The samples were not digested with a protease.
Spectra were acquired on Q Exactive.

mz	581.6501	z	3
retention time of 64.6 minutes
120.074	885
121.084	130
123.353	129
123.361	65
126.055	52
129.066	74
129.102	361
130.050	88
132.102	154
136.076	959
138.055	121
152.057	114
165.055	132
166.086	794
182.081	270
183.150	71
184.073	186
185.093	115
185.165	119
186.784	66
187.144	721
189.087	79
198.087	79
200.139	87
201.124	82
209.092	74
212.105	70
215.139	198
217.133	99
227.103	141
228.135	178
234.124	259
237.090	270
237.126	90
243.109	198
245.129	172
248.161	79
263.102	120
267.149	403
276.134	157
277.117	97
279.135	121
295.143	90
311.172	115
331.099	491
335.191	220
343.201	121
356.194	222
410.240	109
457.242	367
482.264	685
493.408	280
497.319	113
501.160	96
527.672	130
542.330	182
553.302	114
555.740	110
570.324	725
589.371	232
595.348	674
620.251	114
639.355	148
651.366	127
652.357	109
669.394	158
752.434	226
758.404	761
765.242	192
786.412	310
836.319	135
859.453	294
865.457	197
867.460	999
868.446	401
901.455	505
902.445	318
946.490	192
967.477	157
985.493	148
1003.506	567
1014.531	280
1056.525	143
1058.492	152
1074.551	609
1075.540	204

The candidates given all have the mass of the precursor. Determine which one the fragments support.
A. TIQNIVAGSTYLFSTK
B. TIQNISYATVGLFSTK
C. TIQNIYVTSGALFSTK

A = TIQNIVAGSTYLFSTK. Matched b and y ions by option: 14 for A, 9 for B and 8 for C.

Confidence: firm
Labelled peaks: y2 (248.161) | y3 (335.191) | y4 (482.264) | y5 (595.348) | y6 (758.404) | y7 (859.453) | y8 (946.490) | y9 (1003.506) | y10 (1074.551) | b2 (215.139) | b3 (343.201) | b4 (457.242) | b5 (570.324) | b6 (669.394) | y1-H2O (129.102) | y9-H2O (985.493) | y10-H2O (1056.525) | b5-NH3 (553.302) | b6-NH3 (652.357) | b9-NH3 (867.460) | a2 (187.144) | a5 (542.330) | int AG (129.066) | int ST (189.087) | int NI-CO (200.139) | int NI (228.135) | int QN (243.109) | int IQN (356.194) | imm(Y) (136.076)